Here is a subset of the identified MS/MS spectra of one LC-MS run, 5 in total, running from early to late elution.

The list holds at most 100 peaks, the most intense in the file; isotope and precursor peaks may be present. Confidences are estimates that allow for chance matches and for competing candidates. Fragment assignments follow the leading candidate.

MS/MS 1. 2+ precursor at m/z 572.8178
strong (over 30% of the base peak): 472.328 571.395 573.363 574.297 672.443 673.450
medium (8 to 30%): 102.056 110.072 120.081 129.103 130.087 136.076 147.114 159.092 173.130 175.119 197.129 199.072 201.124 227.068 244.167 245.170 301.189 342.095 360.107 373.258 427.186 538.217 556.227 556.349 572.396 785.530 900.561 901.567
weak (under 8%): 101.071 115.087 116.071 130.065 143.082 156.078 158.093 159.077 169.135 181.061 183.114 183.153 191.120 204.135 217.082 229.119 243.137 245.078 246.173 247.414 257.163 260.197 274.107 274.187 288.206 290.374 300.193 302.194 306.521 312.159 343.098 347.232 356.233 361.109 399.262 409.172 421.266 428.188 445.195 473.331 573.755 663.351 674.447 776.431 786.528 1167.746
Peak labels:
672.443 → y6
472.328 → y4
673.450 → y6 13C
175.119 → y1
342.095 → b3-18
201.124 → int(TV)
102.056 → a1
227.068 → b2-18
360.107 → b3
173.130 → int(TV-28)
785.530 → y7
556.227 → b5-18
900.561 → y8
373.258 → y3
901.567 → y8 13C
158.093 → y1-17
300.193 → int(TVV)
245.078 → b2
217.082 → a2
473.331 → y4 13C
786.528 → y7 13C
257.163 → y2-17
399.262 → int(TVVV)
445.195 → int(DDIT)
183.114 → int(TV-18)
361.109 → b3 13C
356.233 → y3-17
343.098 → b3-18 13C
229.119 → int(DI)
274.187 → y2
Hits:
#1 EDDITVVVVR (high)
Mass error: +6.5 ppm
Matched intensity: 46%
Bonds covered: 7 of 9
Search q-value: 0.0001
Neutral mass: 1143.621 Da

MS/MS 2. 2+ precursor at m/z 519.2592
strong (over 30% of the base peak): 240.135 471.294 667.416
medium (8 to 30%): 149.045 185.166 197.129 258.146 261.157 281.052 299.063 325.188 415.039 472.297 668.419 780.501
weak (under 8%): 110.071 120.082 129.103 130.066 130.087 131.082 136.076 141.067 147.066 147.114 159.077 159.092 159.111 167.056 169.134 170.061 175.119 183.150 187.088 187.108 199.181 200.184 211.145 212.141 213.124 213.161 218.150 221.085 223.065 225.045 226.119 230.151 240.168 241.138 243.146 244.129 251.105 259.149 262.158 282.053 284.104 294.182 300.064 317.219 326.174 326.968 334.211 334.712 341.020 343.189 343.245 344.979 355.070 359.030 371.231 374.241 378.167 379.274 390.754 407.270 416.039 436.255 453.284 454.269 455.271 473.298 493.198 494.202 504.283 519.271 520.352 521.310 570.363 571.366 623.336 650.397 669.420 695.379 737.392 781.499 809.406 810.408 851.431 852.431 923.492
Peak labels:
159.092 → imm(W)
129.103 → y1-18
407.270 → y3
147.114 → y1
294.182 → y2
120.082 → imm(F)
130.087 → y1-17
851.431 → y7
852.431 → y7 13C
737.392 → y6
284.104 → b2-17
623.336 → y5
Hits:
#1 WNNSELFK (fairly high)
Mass error: +5.8 ppm
Matched intensity: 6%
Bonds covered: 6 of 7
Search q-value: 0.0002
Neutral mass: 1036.504 Da
Looks chimeric with: ASVIPVPLNK/2 at m/z 519.32, with b2 159.077, b3 258.146, y2 261.157, b4 371.231, y3 374.241, y4 471.294, y5 570.363, y6 667.416, y7 780.501

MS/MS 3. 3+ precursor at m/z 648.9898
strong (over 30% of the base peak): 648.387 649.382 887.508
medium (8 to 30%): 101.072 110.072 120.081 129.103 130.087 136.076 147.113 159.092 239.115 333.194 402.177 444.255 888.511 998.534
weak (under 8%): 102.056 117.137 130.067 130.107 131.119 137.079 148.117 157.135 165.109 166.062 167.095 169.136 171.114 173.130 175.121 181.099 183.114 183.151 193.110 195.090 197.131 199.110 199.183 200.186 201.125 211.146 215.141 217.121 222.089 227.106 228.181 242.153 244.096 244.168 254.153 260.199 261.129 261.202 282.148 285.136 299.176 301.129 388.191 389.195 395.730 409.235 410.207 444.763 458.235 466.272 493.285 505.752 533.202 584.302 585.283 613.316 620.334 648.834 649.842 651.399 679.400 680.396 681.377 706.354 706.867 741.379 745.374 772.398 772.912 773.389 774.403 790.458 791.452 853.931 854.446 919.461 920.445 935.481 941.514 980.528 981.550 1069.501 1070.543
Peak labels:
147.113 → y1
136.076 → imm(Y)
239.115 → b2
120.081 → imm(F)
129.103 → y1-18
110.072 → imm(H)
159.092 → imm(W)
130.087 → y1-17
333.194 → y2
402.177 → b3
101.072 → imm(Q)
102.056 → imm(E)
772.398 → y13^2+
935.481 → y8
148.117 → y1 13C
853.931 → y14^2+
505.752 → b8^2+
130.107 → y1-18 13C
745.374 → b6
137.079 → imm(Y) 13C
Hits:
#1 THYPVFHQMEGATIWK (fairly high)
Mass error: +6.3 ppm
Matched intensity: 32%
Bonds covered: 6 of 15
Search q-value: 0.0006
Neutral mass: 1943.948 Da

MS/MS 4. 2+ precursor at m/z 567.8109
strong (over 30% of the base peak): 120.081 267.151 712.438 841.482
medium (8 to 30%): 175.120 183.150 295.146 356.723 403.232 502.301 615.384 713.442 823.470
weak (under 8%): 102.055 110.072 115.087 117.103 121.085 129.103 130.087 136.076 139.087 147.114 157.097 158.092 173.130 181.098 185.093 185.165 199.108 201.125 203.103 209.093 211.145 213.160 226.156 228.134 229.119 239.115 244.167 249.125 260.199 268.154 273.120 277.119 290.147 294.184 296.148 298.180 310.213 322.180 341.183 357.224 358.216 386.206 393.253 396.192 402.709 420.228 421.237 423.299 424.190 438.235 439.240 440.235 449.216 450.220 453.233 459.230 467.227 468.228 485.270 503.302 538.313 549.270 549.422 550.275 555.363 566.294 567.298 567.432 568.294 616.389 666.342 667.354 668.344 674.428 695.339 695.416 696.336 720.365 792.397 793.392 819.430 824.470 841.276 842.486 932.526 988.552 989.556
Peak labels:
129.103 → y1-18
130.087 → y1-17
147.114 → y1
819.430 → y7
203.103 → b2
185.093 → b2-18
720.365 → y6
932.526 → y8
260.199 → y2
298.180 → b3-18
Hits:
#1 TTLVDMVDLK (fairly high)
Mass error: +6.2 ppm
Matched intensity: 3%
Bonds covered: 5 of 9
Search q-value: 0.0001
Neutral mass: 1133.607 Da
Looks chimeric with: FFEPIVIDR/2 at m/z 568.31, with y1 175.120, y2 290.147, b2 295.146, y3 403.232, b3 424.190, y4 502.301, y5 615.384, y6 712.438, y7 841.482, y8 988.552

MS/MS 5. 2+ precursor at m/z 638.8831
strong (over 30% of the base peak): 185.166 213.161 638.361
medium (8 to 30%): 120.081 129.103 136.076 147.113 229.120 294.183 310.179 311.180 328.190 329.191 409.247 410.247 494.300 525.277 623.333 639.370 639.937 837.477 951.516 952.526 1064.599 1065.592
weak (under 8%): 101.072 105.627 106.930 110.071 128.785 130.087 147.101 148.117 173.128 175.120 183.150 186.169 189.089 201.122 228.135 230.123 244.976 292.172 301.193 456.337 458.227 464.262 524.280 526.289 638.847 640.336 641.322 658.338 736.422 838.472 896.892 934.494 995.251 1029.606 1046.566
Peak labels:
185.166 → a2
213.161 → b2
1064.599 → y9
147.113 → y1
951.516 → y8
120.081 → imm(F)
129.103 → y1-18
837.477 → y7
494.300 → y4
294.183 → y2
952.526 → y8 13C
623.333 → y5
736.422 → y6
934.494 → y8-17
130.087 → y1-17
186.169 → a2 13C
173.128 → int(SI-28)
458.227 → int(NTLE)
201.122 → int(SI)
228.135 → int(IN)
148.117 → y1 13C
Hits:
#1 IVINTLESIFK (high)
Mass error: +6.1 ppm
Matched intensity: 42%
Bonds covered: 8 of 10
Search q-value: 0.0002
Neutral mass: 1275.752 Da

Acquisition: This one is from Saccharomyces cerevisiae. Conditions of this sample: material: mitochondria; genotype: fmp40 deletion; method: Orbitrap Exploris 480, DDA positive mode. The proteins were cleaved with trypsin. MS/MS fragmentation: HCD.